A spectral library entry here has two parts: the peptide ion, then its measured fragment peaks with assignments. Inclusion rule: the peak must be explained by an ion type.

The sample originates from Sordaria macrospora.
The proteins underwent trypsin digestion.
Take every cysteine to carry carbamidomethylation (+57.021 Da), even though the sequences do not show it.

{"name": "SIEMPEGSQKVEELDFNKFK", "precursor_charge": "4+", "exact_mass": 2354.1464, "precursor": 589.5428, "mass": [173.128, 199.108, 201.123, 215.139, 227.102, 229.118, 233.095, 243.081, 243.133, 261.091, 284.124, 294.181, 330.166, 390.212, 422.275, 499.216, 536.321, 627.311, 683.386, 798.413, 826.426, 890.945, 911.503, 939.473, 1040.537, 1151.568, 1169.579, 1268.646, 1668.854, 1779.879, 1797.901, 1894.942], "relInt": [100, 8, 22, 5, 9, 2, 17, 2, 5, 3, 3, 6, 10, 2, 2, 3, 4, 5, 11, 12, 2, 1, 4, 3, 8, 2, 11, 8, 15, 4, 9, 67], "ann": ["a2", "internal PE-CO", "b2", "internal IE-CO", "internal PE", "internal VE", "internal EM-CO", "internal EM-H2O", "internal IE", "internal EM", "internal PEG", "y2", "b3", "internal FNK", "y3", "internal PEGSQ", "y4", "internal PEGSQK", "y5", "y6", "y14-NH3++", "y15-NH3++", "y7", "y16-NH3++", "y8", "y9-H2O", "y9", "y10", "y14", "y15-H2O", "y15", "y16"]}
Estimated probability: 99%

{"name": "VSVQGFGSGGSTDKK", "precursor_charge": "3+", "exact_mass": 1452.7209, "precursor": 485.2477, "mass": [120.081, 129.102, 130.087, 145.061, 147.113, 159.113, 169.098, 177.102, 186.087, 187.108, 205.097, 228.134, 244.128, 257.197, 268.165, 275.208, 285.156, 315.168, 333.156, 372.185, 390.193, 491.279, 492.244, 511.747, 576.271, 578.311, 584.785, 634.317, 635.340, 674.343, 692.356, 761.377, 779.388, 818.403, 836.411, 983.477, 1022.477, 1040.499, 1168.549, 1354.662], "relInt": [30, 26, 8, 4, 15, 62, 6, 16, 7, 38, 7, 16, 4, 5, 12, 33, 6, 6, 6, 4, 4, 8, 4, 3, 27, 5, 13, 11, 14, 2, 38, 5, 20, 7, 65, 14, 6, 100, 6, 31], "ann": ["F immonium", "y1-H2O", "y1-NH3", "internal GS", "y1", "a2", "b2-H2O", "internal GF-CO", "internal QG", "b2", "internal GF", "internal VQ", "internal DK", "y2-H2O", "b3-H2O", "y2", "internal VQG", "internal SVQ", "internal QGF", "internal SVQG", "y8++", "y4", "y10++", "y11-H2O++", "y12-NH3++", "y5", "y12++", "y13++", "y6", "y7-H2O", "y7", "y8-H2O", "y8", "y9-H2O", "y9", "y10", "y11-H2O", "y11", "y12", "y14"]}
Estimated probability: 99%

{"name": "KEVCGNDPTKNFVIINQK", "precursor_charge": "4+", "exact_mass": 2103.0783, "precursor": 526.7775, "mass": [147.111, 199.180, 227.175, 228.134, 240.134, 243.108, 257.160, 258.145, 275.171, 308.194, 327.202, 339.204, 357.213, 372.188, 389.213, 441.243, 447.128, 485.271, 502.298, 517.241, 565.268, 588.316, 598.359, 615.382, 671.282, 686.818, 714.451, 786.306, 803.334, 983.421, 1001.436, 1129.531, 1225.558, 1243.577, 1301.760, 1362.639, 1390.638, 1472.679, 1489.707], "relInt": [5, 7, 6, 4, 9, 10, 7, 14, 8, 5, 5, 4, 9, 15, 41, 4, 5, 4, 55, 9, 5, 6, 5, 100, 4, 4, 5, 4, 39, 8, 18, 6, 28, 51, 14, 21, 45, 4, 11], "ann": ["y1", "internal II-CO", "internal II", "internal IN", "b2-H2O", "internal NQ", "y2-H2O", "b2", "y2", "y5++", "internal PTK", "b3-H2O", "b3", "y3-NH3", "y3", "internal PTKN", "internal CGND", "y4-NH3", "y4", "b4", "b10++", "internal PTKNF", "y5-NH3", "y5", "b6-NH3", "b12-H2O++", "y6", "b7-NH3", "b7", "b9-H2O", "b9", "b10", "b11-H2O", "b11", "y11", "a12", "b12", "b13-NH3", "b13"]}
Estimated probability: 99%